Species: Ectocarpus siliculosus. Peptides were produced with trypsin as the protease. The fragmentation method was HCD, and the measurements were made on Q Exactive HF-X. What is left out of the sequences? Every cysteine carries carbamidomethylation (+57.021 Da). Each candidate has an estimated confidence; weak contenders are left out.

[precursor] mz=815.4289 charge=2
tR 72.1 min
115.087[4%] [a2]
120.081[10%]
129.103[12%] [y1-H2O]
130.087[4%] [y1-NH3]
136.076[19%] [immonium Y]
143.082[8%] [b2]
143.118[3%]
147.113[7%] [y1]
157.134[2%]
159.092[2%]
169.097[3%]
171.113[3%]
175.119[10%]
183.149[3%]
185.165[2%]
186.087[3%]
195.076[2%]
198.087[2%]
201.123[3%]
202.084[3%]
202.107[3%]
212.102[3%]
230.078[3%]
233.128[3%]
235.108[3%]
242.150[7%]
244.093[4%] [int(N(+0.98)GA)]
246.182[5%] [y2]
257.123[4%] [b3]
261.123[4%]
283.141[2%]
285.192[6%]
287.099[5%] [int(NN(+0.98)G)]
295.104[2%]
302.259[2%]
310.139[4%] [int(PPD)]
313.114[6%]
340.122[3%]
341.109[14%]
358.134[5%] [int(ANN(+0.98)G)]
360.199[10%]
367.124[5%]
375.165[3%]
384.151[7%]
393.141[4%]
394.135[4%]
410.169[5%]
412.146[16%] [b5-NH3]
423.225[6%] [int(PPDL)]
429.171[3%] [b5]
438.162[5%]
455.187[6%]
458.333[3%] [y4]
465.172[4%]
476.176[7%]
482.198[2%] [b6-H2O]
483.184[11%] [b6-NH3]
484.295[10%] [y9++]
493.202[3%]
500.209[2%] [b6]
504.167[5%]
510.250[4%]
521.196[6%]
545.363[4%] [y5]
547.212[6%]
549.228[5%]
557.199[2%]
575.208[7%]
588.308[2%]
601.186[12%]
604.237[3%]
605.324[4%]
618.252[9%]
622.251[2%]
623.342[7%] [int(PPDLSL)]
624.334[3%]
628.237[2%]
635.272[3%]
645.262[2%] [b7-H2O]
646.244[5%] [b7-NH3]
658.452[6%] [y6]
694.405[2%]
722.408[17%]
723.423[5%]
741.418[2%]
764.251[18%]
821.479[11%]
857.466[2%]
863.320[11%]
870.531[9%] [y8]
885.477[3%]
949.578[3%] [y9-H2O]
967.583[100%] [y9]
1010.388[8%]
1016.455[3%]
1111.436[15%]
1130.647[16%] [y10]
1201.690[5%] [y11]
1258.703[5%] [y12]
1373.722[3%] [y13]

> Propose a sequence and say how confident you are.
AANN(+0.98)GAYPPDLSLVVK - fairly high, 95%

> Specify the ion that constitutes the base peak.
The ion y9 gives the peak at m/z 967.583; it corresponds to the last 9 residues (PPDLSLVVK), charge 1+.

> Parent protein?
Ubiquinol cytochrome c reductase cytochrome c1 prec (ISS) (QCR, D7FVX8), residues 144 to 159.

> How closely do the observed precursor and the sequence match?
A theoretical m/z of 815.4278 puts the error at +1.4 ppm.

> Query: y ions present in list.
y1, y2, y4, y5, y6, y8, y9, y10, y11, y12 and y13.